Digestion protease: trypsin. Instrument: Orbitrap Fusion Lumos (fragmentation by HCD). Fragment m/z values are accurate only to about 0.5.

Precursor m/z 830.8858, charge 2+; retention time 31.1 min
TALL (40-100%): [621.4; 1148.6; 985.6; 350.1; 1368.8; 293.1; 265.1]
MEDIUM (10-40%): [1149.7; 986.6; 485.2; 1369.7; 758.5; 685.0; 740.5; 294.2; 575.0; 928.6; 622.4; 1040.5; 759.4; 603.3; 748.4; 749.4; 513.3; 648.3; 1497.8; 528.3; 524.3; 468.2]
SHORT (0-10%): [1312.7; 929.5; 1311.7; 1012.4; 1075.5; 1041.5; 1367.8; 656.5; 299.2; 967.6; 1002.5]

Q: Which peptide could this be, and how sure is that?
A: YEGYYGGIHPTEFK (0.99)

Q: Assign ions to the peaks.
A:
621.4 y5
1148.6 y10
985.6 y9
350.1 b3
1368.8 y12
293.1 b2
265.1 a2
1149.7 y10+i
986.6 y9+i
485.2 a4
1369.7 y12+i
758.5 y6
685.0 y12(2+)
740.5 y6-H2O or y13-H2O(2+)
294.2 y2
575.0 y10(2+)
928.6 y8
622.4 y5+i
1040.5 b9
759.4 y6+i
603.3 y5-H2O
513.3 b4
648.3 a5
1497.8 y13
524.3 y4
1312.7 y11+i
929.5 y8+i
1311.7 y11
1041.5 b9+i
656.5 y11(2+)
967.6 y9-H2O

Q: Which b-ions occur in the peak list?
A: b2, b3, b4 and b9.

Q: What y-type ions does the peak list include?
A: y2, y4, y5, y6, y8, y9, y10, y11, y12 and y13.

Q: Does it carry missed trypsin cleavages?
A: No.

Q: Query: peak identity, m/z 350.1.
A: The peak at m/z 350.1 comes from b3, that is, the first 3 residues (YEG), charge 1+.